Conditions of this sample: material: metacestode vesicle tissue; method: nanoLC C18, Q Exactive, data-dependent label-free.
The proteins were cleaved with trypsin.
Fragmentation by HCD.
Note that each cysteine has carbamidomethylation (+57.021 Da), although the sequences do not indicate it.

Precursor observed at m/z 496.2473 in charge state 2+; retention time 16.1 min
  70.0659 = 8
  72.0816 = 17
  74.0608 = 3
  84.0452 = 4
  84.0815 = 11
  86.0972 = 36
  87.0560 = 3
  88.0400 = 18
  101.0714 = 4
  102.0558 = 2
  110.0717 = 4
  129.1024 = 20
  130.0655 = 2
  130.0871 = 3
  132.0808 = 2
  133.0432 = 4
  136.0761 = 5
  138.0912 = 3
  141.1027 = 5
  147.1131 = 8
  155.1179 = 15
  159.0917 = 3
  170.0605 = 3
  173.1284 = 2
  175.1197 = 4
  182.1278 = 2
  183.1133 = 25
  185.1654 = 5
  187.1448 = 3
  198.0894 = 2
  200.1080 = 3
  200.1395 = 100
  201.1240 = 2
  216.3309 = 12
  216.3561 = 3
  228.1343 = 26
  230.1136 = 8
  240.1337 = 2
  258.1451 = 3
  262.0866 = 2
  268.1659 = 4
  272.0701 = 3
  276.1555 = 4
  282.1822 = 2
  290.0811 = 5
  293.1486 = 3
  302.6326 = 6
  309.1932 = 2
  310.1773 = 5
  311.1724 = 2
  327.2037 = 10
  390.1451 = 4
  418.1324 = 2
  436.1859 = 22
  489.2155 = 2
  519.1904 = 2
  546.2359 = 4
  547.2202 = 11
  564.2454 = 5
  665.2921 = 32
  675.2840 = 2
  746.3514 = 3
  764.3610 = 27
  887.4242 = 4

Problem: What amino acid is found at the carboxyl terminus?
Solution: The residue is lysine (K).

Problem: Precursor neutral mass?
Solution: Neutral mass: 990.480 Da; formula: (m/z − 1.00728) × 2.

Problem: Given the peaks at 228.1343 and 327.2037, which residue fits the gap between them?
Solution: Peak-to-peak difference 99.0694; matches valine (V), residue mass 99.0684.

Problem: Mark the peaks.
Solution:
  72.08 V immonium
  74.06 T immonium
  84.05 E-H2O immonium
  84.08 K-NH3 immonium
  86.10 L/I immonium
  87.06 a_1+
  101.07 Q immonium
  102.06 E immonium
  129.10 y_1-H2O+
  130.09 y_1-NH3+
  133.04 C(cam) immonium
  147.11 y_1+
  173.13 internal-VT-CO
  183.11 internal-VT-H2O
  200.14 a_2+
  201.12 internal-VT
  228.13 b_2+
  230.11 internal-TQ
  258.15 y_2-H2O+
  262.09 internal-CE-CO
  272.07 internal-CE-H2O
  276.16 y_2+
  290.08 internal-CE
  309.19 b_3-H2O+
  310.18 b_3-NH3+
  327.20 b_3+
  390.15 internal-TQC
  436.19 y_3+
  489.22 internal-VTQC
  519.19 internal-TQCE
  546.24 y_4-H2O+
  547.22 y_4-NH3+
  564.25 y_4+
  665.29 y_5+
  746.35 y_6-H2O+
  764.36 y_6+

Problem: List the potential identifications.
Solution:
#1 NLVTQCEK	0.99

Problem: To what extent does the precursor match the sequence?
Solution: The calculated m/z is 496.2475, so the error is -0.4 ppm.

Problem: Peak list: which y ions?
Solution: y1, y2, y3, y4, y5 and y6.

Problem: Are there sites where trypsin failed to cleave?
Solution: No.

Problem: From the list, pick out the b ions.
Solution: b2 and b3.